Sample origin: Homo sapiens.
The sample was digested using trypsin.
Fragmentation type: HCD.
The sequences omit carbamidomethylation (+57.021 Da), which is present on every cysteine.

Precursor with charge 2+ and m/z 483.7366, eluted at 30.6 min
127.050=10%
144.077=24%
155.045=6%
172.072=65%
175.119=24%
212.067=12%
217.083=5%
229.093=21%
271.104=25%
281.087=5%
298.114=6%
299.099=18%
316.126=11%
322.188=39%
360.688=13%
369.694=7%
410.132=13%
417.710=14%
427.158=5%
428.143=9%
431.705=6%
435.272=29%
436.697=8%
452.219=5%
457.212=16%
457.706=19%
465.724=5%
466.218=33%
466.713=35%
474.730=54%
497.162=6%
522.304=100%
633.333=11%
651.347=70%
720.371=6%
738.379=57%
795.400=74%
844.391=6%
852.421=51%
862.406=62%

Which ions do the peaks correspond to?
175.119 y1 +R, 322.188 y2 +F, 435.272 y3 +L, 522.304 y4 +S, 651.347 y5 +E, 738.379 y6 +S, 369.694 y6 2+, 795.400 y7 +G, 852.421 y8 +G, 172.072 b2 +NG, 229.093 b3 +G, 316.126 b4 +S, 633.333 y5-H2O, 720.371 y6-H2O, 360.688 y6-H2O 2+, 417.710 y8-H2O 2+, 155.045 b2-NH3, 212.067 b3-NH3, 298.114 b4-H2O, 299.099 b4-NH3, 427.158 b5-H2O, 428.143 b5-NH3, 144.077 a2, 474.730 precursor-H2O 2+, 217.083 internal-SE

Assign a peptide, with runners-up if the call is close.
* NGGSESLFR: almost certain, 99%

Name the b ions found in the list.
b2, b3 and b4.

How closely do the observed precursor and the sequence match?
The theoretical m/z is 483.7356, which gives an error of +2.1 ppm.